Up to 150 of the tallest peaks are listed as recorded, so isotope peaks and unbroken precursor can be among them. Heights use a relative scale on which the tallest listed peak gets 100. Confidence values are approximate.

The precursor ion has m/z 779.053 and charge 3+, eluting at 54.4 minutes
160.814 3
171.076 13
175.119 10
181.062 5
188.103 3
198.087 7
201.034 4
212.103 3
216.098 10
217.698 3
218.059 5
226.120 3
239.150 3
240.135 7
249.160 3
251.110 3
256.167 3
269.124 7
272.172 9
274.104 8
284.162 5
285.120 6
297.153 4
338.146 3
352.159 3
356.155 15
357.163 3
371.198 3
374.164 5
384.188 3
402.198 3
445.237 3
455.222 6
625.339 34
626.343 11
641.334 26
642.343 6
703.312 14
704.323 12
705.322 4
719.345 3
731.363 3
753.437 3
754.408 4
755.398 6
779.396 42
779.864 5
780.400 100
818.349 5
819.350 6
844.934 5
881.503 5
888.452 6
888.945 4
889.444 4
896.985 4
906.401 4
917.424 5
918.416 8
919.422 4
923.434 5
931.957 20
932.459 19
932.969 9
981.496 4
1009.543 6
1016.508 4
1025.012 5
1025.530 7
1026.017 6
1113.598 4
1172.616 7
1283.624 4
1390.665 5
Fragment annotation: 175.119 [y1 +R]; 272.172 [y2 +P]; 625.339 [y6]; 753.437 [y7 +K]; 881.503 [y8 +Q]; 1009.543 [y9 +Q]; 1172.616 [y10 +Y]; 1390.665 [y11 +W[Dioxidation]]; 731.363 [y12++ +A]; 844.934 [y14++ +NL]; 888.452 [y15++ +S]; 931.957 [y16++ +S]; 981.496 [y17++ +V]; 1025.012 [y18++ +S]; 374.164 [b4]; 923.434 [y16-NH3++]; 1016.508 [y18-NH3++]; 269.124 [b3-H2O]; 356.155 [b4-H2O]; 455.222 [b5-H2O]; 188.103 [int SQ-CO]; 198.087 [int SQ-H2O]; 216.098 [int SQ]; 297.153 [int QAP]; 402.198 [int SQSV]; 626.343 [y6 iso1]; 932.459 [y16++ iso1]
Candidate sequences: {"ASQSVSSNLAW[Dioxidation]YQQKPGQAPR": "fairly high, 90%"}
Formula: C100H155N31O34 | Bond coverage: 14 of 20 | Precursor neutral mass: 2334.137 Da | Residues the ladder does not order: A1-Q3, N8-L9, P16-A19

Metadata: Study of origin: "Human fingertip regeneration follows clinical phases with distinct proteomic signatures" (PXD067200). The sample material stems from Homo sapiens. Experimental condition: material: wound fluid; clinical group: fingertip amputation wound; treatment: silicone finger cap. The proteins were cleaved with trypsin. MS instrument: Q Exactive HF.